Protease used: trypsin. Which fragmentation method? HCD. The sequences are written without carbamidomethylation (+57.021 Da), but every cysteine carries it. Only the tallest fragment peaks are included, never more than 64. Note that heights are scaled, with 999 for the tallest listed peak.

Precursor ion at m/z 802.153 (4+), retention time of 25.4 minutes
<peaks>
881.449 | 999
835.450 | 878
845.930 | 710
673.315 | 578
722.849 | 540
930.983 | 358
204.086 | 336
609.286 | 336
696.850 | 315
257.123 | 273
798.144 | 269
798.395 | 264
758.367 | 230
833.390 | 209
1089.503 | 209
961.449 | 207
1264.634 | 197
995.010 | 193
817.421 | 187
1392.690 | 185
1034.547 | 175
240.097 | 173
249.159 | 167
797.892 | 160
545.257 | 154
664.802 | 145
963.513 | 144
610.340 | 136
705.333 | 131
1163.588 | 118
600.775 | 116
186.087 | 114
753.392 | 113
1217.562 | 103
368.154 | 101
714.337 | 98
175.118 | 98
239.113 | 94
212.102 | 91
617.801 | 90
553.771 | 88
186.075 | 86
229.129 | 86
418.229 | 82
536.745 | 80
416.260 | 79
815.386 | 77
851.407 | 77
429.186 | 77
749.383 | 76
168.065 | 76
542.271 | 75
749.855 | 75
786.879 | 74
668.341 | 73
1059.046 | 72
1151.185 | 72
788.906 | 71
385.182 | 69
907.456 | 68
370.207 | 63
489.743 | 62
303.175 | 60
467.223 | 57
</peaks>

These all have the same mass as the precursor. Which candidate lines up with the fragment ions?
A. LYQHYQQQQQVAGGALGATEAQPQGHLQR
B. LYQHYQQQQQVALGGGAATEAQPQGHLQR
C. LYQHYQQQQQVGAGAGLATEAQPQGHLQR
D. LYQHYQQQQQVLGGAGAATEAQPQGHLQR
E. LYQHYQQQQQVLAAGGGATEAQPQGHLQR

Best fit: A

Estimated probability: 99%
Peak labels:
175.118,y_1
186.087,internal QG
229.129,internal QQ-CO
249.159,a_2
257.123,internal QQ
303.175,y_2
385.182,internal QQQ
416.260,y_3
418.229,y_7++
429.186,internal YQH
536.745,b_8-NH3++
542.271,b_4
545.257,b_8++
600.775,b_9-NH3++
609.286,b_9++
610.340,y_5
664.802,b_10-NH3++
668.341,y_12++
673.315,b_10++
696.850,y_13++
705.333,b_5
714.337,b_11-NH3++
722.849,b_11++
749.855,b_12-NH3++
753.392,y_14++
758.367,b_12++
786.879,b_13++
788.906,y_15++
797.892,parent-NH3++++
798.144,parent-NH3++++ isotope
798.395,parent-NH3++++ 2nd isotope
815.386,b_14++
817.421,y_16++
833.390,b_6
835.450,y_7
845.930,y_17++
881.449,y_18++
907.456,b_16++
930.983,y_19++
961.449,b_7
963.513,y_8
995.010,y_20++
1034.547,y_9
1059.046,y_21++
1089.503,b_8
1163.588,y_10
1217.562,b_9
1264.634,y_11
1392.690,y_13